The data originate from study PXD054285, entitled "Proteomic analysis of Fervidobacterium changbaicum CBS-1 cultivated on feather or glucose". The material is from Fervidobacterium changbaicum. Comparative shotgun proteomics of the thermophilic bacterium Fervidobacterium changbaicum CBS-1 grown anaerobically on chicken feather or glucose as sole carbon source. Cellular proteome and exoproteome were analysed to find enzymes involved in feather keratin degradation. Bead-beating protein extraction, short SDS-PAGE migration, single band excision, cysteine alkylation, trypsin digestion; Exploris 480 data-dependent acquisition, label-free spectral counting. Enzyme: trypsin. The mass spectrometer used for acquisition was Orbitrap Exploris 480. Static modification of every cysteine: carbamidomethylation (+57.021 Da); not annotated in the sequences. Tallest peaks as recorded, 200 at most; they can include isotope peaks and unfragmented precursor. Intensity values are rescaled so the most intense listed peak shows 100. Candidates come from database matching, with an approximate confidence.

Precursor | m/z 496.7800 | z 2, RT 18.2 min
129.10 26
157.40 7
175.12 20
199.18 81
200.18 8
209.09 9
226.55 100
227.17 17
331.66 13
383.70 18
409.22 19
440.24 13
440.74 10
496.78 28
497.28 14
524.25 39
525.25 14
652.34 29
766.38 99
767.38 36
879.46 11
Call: LLNKDAYR
Estimated probability: 99%
Formula: C44H73N13O13
Monoisotopic mass: 991.5451 Da
Cleavages seen: 6 of 7
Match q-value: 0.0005
Protein match: GLUG domain-containing protein (CBS1_07545, A0ABX5QT97)
Protein positions: 434-441
Observed mass: 991.545 Da
What each peak is:
175.12 → y1
409.22 → y3
524.25 → y4
652.34 → y5
766.38 → y6
383.70 → y6++
879.46 → y7
440.24 → y7++
227.17 → b2
199.18 → a2
496.78 → precursor++
200.18 → a2 M+1
440.74 → y7++ M+1
497.28 → precursor++ M+1
525.25 → y4 M+1
767.38 → y6 M+1